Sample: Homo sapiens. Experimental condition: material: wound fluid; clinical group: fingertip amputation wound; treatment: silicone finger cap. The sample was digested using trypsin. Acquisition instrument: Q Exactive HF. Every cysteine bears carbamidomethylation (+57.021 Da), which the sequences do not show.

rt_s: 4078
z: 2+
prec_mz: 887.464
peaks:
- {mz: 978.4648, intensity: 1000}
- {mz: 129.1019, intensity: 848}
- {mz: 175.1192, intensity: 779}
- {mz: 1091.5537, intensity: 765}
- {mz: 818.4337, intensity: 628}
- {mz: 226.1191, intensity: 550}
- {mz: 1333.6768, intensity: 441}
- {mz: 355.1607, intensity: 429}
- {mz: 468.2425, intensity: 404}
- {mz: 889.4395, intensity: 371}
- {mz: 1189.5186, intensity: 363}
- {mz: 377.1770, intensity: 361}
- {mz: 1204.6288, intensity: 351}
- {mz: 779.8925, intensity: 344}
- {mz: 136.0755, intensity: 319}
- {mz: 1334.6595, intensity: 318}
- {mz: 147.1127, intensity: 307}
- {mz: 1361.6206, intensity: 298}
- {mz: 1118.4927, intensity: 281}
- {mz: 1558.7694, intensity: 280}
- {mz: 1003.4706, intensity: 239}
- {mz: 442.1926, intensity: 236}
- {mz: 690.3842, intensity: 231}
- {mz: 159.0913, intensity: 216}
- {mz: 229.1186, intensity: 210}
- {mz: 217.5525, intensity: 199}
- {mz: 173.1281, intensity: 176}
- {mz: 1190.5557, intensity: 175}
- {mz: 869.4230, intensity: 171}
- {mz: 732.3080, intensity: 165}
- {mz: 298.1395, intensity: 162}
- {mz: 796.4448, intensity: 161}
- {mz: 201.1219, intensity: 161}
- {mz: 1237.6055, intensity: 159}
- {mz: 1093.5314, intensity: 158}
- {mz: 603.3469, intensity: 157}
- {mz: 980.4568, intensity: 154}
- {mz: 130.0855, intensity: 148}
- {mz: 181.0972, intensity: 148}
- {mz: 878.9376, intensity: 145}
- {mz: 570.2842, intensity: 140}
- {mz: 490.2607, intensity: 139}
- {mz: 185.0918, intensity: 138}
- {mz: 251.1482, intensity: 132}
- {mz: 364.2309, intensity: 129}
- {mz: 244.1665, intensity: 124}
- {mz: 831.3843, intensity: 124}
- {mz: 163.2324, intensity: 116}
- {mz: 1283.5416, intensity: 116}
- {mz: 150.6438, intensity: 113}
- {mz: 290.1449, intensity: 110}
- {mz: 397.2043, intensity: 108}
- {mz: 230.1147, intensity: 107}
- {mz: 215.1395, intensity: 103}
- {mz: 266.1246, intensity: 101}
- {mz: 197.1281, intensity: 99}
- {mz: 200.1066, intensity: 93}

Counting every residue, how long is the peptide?
Length: 16 residues.

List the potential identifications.
KSPQELLCGASLISDR
Posterior probability: 99%

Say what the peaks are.
int. SL-28 at 173.1281, y1 at 175.1192, int. SP at 185.0918, int. SL at 201.1219, int. PQ at 226.1191, y2 at 290.1449, int. PQE at 355.1607, y3 at 377.1770, int. SPQE at 442.1926, int. PQEL at 468.2425, y4 at 490.2607, b5 at 570.2842, y5 at 603.3469, y6 at 690.3842, y14^2 at 779.8925, b7 at 796.4448, y8 at 818.4337, p-17^2 at 878.9376, y9 at 978.4648, y10 at 1091.5537, y11 at 1204.6288, y12 at 1333.6768, y14 at 1558.7694

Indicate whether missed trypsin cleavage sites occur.
Count: 1. Location: after K1.